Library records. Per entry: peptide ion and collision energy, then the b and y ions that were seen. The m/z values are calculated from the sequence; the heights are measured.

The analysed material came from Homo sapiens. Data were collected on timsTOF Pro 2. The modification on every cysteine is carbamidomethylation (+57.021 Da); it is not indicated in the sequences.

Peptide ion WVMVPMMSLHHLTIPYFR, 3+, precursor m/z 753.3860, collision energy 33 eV
(286.1550,29) [b2]
(516.2639,39) [b4]
(757.9005,35) [y12^2]
(796.4352,9) [y6]
(921.4813,56) [y15^2]
(987.0015,100) [y16^2]
(1036.5358,36) [y17^2]

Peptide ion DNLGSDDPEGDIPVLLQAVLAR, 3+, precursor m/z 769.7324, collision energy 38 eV
(230.0771,76) [b2]
(458.3085,93) [y4]
(529.3456,42) [y5]
(540.3504,100) [y10^2]
(596.8925,98) [y11^2]
(657.4042,74) [y6]
(747.4379,32) [y14^2]
(770.4883,43) [y7]
(814.3214,49) [b8]
(883.5724,67) [y8]
(943.3640,76) [b9]
(954.5073,65) [y18^2]
(982.6408,57) [y9]
(983.0180,82) [y19^2]
(1000.3854,58) [b10]
(1079.6935,60) [y10]
(1115.4124,42) [b11]
(1192.7776,39) [y11]
(1228.4965,7) [b12]
(1307.8046,59) [y12]

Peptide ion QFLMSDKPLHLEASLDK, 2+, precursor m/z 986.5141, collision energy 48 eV
(389.2183,43) [b3]
(533.2930,100) [y5]
(775.4196,49) [y7]
(947.4655,33) [b8]
(1025.5626,61) [y9]
(1122.6154,25) [y10]
(1250.7103,50) [y11]
(1452.7693,27) [y13]

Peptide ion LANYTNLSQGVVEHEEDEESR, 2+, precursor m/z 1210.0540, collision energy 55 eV
(391.1936,78) [y3]
(520.2361,50) [y4]
(677.3253,74) [b6]
(764.3057,37) [y6]
(790.4094,68) [b7]
(877.4414,65) [b8]
(893.3483,81) [y7]
(1030.4072,60) [y8]
(1161.5898,92) [b11]
(1258.5182,100) [y10]
(1357.5867,61) [y11]

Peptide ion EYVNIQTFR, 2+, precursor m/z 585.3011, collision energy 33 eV
(293.1132,97) [b2]
(322.1874,67) [y2]
(392.1816,49) [b3]
(423.2350,85) [y3]
(551.2936,7) [y4]
(664.3777,56) [y5]
(778.4206,100) [y6]
(877.4890,27) [y7]

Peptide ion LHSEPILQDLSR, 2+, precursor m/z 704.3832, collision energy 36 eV
(338.1823,47) [b3]
(375.2350,87) [y3]
(467.2249,85) [b4]
(564.2776,74) [b5]
(618.3206,27) [y5]
(677.3617,51) [b6]
(790.4457,77) [b7]
(844.4887,100) [y7]
(941.5414,90) [y8]
(1070.5841,55) [y9]
(1157.6161,82) [y10]

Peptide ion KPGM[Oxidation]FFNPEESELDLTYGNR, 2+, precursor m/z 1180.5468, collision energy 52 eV
(509.2467,65) [y4]
(723.3784,100) [y6]
(838.4053,39) [y7]
(1167.5641,64) [y10]
(1193.5295,72) [b10]

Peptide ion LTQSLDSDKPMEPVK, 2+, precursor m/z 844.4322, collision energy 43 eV
(246.1812,55) [y2]
(343.2340,52) [y3]
(430.2296,48) [b4]
(472.2766,29) [y4]
(543.3137,39) [b5]
(603.3171,58) [y5]
(658.3406,60) [b6]
(700.3698,100) [y6]
(745.3727,42) [b7]
(828.4648,84) [y7]
(860.3996,45) [b8]
(943.4918,81) [y8]
(988.4946,66) [b9]
(1030.5238,67) [y9]
(1145.5507,29) [y10]
(1258.6348,33) [y11]
(1345.6304,31) [b12]
(1345.6667,22) [y12]
(1473.7253,44) [y13]

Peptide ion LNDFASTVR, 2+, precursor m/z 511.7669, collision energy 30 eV
(228.1343,9) [b2]
(274.1874,6) [y2]
(343.1612,9) [b3]
(375.2350,6) [y3]
(462.2671,40) [y4]
(490.2296,6) [b4]
(533.3042,68) [y5]
(561.2667,8) [b5]
(680.3726,55) [y6]
(795.3995,100) [y7]
(909.4424,40) [y8]

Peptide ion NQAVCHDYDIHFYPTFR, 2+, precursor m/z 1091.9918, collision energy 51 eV
(520.2878,82) [y4]
(573.2449,100) [b5]
(683.3511,68) [y5]
(710.3039,57) [b6]
(825.3308,54) [b7]
(1103.4211,44) [b9]

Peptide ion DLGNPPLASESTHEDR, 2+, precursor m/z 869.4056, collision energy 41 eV
(400.1827,76) [b4]
(419.1885,66) [y3]
(556.2474,67) [y4]
(657.2951,26) [y5]
(960.4017,36) [y8]
(1031.4388,30) [y9]
(1081.5160,28) [b11]
(1241.5757,67) [y11]
(1338.6284,100) [y12]

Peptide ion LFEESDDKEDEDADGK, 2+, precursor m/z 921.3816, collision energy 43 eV
(390.1983,80) [y4]
(505.2253,100) [y5]
(721.3039,74) [b6]
(836.3309,42) [b7]
(1006.4324,7) [y9]
(1236.4862,31) [y11]
(1323.5183,33) [y12]
(1337.5380,26) [b11]
(1452.5649,72) [y13]

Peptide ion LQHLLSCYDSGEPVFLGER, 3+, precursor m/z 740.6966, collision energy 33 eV
(565.7686,82) [b9^2]
(605.3770,59) [b5]
(621.3355,31) [y5]
(720.4039,99) [y6]
(800.3772,51) [b14^2]
(817.4567,68) [y7]
(852.4396,75) [b7]
(930.4535,100) [b16^2]
(946.4993,32) [y8]
(1003.5208,70) [y9]

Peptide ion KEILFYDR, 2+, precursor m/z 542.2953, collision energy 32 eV
(371.2289,36) [b3]
(453.2092,59) [y3]
(484.3130,44) [b4]
(600.2776,42) [y4]
(631.3813,31) [b5]
(713.3617,100) [y5]
(794.4447,31) [b6]
(826.4457,74) [y6]
(955.4883,35) [y7]